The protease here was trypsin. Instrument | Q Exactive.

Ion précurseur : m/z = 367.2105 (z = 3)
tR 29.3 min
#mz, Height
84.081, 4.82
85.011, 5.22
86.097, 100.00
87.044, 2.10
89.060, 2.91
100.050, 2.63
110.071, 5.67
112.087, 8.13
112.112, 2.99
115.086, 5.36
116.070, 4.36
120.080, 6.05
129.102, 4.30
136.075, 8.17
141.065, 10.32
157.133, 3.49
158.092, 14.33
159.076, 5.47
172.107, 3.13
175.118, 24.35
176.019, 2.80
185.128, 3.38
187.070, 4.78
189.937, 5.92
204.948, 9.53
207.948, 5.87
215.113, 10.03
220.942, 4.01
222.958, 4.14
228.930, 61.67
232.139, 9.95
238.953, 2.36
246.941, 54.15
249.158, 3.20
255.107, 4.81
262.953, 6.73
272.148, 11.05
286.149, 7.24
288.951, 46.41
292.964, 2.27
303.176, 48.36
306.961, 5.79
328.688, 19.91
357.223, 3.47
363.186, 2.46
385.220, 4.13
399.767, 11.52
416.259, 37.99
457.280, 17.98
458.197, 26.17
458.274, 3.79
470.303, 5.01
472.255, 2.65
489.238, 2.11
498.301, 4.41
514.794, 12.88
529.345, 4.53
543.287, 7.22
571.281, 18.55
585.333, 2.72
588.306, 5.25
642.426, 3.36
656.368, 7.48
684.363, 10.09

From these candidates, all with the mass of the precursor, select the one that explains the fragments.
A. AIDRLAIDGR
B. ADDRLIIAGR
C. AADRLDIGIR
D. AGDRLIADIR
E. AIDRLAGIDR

(B)
Matched b and y ions by option: 4 for A, 13 for B, 2 for C, 2 for D and 3 for E.

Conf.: firm
Annotated peaks:
y1	175.118
y2	232.139
y3	303.176
y4	416.259
y5	529.345
y6	642.426
y7^2	399.767
y8^2	457.280
y9^2	514.794
b2	187.070
b4	458.197
b5	571.281
b6	684.363
y1-NH3	158.092
y2-NH3	215.113
a2	159.076
a5	543.287
a6	656.368
internal IA-CO	157.133
internal IA	185.128
internal DRL	385.220
internal DRLI	498.301
Imm-L/I	86.097
Imm-R-NH3	112.087